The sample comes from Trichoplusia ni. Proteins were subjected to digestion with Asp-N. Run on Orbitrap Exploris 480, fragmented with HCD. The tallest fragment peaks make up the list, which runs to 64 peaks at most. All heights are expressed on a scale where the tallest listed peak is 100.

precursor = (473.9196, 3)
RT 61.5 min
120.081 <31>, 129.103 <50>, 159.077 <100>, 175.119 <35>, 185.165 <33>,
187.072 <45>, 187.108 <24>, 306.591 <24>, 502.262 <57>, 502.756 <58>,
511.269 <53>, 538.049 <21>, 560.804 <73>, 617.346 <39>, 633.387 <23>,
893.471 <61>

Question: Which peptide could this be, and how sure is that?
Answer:
1. DALVQMEKAMKR [0.99]

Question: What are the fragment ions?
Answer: {"159.077": "a2", "175.119": "y1", "187.072": "b2", "502.262": "y8-H2O²⁺", "502.756": "y8-NH3²⁺", "511.269": "y8²⁺", "560.804": "y9²⁺", "617.346": "y10²⁺", "633.387": "y5", "893.471": "y7"}

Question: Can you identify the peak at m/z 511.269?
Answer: m/z 511.269 = y8²⁺; the last 8 residues (QMEKAMKR), charge 2+.

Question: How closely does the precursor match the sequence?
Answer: Since the calculated m/z is 473.9197, the error works out to -0.3 ppm.

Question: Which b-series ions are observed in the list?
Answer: b2.